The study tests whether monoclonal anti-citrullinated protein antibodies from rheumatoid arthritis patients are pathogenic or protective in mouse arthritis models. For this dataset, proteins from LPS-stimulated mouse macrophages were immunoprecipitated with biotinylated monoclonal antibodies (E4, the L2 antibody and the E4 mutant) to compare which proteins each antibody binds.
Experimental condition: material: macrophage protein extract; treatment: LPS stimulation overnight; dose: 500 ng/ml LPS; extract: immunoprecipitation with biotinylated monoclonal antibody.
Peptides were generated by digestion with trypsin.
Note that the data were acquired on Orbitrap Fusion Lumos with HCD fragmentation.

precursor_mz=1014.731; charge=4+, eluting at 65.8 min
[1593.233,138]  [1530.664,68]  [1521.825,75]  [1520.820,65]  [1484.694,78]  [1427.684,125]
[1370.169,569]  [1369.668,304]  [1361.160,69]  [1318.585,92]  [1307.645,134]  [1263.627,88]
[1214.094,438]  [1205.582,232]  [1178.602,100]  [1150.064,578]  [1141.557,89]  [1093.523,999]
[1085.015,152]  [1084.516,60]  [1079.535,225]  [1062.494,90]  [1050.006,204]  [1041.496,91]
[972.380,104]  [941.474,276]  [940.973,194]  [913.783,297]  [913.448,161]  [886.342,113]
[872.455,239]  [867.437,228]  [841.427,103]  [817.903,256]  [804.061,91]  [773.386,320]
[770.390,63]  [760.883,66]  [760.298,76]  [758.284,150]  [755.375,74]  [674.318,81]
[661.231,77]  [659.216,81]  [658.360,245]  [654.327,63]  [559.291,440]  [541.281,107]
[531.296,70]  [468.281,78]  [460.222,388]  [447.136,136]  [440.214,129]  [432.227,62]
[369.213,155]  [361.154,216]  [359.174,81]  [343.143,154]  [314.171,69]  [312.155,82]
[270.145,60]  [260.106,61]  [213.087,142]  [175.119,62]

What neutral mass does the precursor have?
The expression (m/z − 1.00728) × 4 evaluates to 4054.895 Da.

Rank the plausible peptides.
VTC[Carbamidomethyl]VVVDVSEDDPDVQISW[Dioxidation]FVNNVEVHTAQTQTHR (0.90)

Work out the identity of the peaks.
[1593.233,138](n/a)  [1530.664,68](b14+)  [1521.825,75](n/a)  [1520.820,65](n/a)  [1484.694,78](y25++)  [1427.684,125](n/a)
[1370.169,569](y23++ 13C)  [1369.668,304](y23++)  [1361.160,69](y23-NH3++)  [1318.585,92](b12+)  [1307.645,134](y11+)  [1263.627,88](y21++)
[1214.094,438](y20++)  [1205.582,232](y20-NH3++)  [1178.602,100](y10+)  [1150.064,578](y19++)  [1141.557,89](y19-NH3++)  [1093.523,999](y18++)
[1085.015,152](y18-NH3++)  [1084.516,60](y18-H2O++)  [1079.535,225](y9+)  [1062.494,90](n/a)  [1050.006,204](y17++)  [1041.496,91](y17-NH3++)
[972.380,104](n/a)  [941.474,276](b9-H2O+)  [940.973,194](y16++)  [913.783,297](y23+++ 13C)  [913.448,161](y23+++)  [886.342,113](n/a)
[872.455,239](b8+)  [867.437,228](y15++)  [841.427,103](y7+)  [817.903,256](y14++)  [804.061,91](n/a)  [773.386,320](b7+)
[770.390,63](y6+)  [760.883,66](y13++)  [760.298,76](n/a)  [758.284,150](n/a)  [755.375,74](b7-H2O+)  [674.318,81](n/a)
[661.231,77](n/a)  [659.216,81](n/a)  [658.360,245](b6+)  [654.327,63](y11++)  [559.291,440](b5+)  [541.281,107](y4+)
[531.296,70](a5+)  [468.281,78](n/a)  [460.222,388](b4+)  [447.136,136](int SEDD)  [440.214,129](int PDVQ)  [432.227,62](a4+)
[369.213,155](n/a)  [361.154,216](b3+)  [359.174,81](int C[Carbamidomethyl]VV)  [343.143,154](b3-H2O+)  [314.171,69](int VVD)  [312.155,82](int PDV)
[270.145,60](n/a)  [260.106,61](int C[Carbamidomethyl]V)  [213.087,142](int DP)  [175.119,62](y1+)

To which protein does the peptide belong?
Immunoglobulin heavy constant gamma 2A (Ighg2a, P01865), residues 141 to 175; it is shared, with other genes numbering 9.